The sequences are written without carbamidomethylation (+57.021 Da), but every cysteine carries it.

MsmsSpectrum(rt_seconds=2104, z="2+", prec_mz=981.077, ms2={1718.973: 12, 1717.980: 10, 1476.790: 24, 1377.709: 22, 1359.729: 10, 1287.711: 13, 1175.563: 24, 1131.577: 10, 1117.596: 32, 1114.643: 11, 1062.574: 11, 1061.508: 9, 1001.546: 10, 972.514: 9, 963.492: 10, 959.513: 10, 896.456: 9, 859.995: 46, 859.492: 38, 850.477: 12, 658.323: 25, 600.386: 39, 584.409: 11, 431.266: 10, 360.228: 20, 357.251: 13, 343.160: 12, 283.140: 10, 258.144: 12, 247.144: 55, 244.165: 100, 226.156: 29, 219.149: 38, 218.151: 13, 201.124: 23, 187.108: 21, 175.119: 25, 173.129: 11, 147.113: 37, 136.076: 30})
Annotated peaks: 147.113 is y1, 244.165 is y2, 357.251 is y3, 584.409 is y5, 247.144 is b2, 360.228 is b3, 431.266 is b4, 1062.574 is b10, 1377.709 is b13, 1476.790 is b14, 1717.980 is b16, 859.492 is b16^2, 226.156 is y2-H2O, 1359.729 is b13-H2O, 850.477 is b16-H2O^2, 219.149 is a2, 173.129 is int. IS-CO, 201.124 is int. IS, 859.995 is b16^2 isotope, 1718.973 is b16 isotope
Hits:
  FVIATSTKVDISDVKIPK - 99%
Molecular formula: C90H153N21O27; Theoretical neutral mass: 1960.1245 Da; Explained intensity: 61%; Bond coverage: 9 of 17; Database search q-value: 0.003; Taxon: Mus musculus; Neutral mass: 1960.139 Da; Order not shown by the fragments: F1-V2, T5-D10, I11-D13

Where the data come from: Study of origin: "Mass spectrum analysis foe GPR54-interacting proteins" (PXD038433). This sample is of Mus musculus origin. Sample details: strain: RAW264.7; material: macrophage cell line whole-cell lysate; time: 20 minutes; extract: anti-Gpr54 immunoprecipitation, on-bead tryptic digest. Proteins were subjected to digestion with trypsin. MS/MS on Q Exactive, fragmentation by HCD.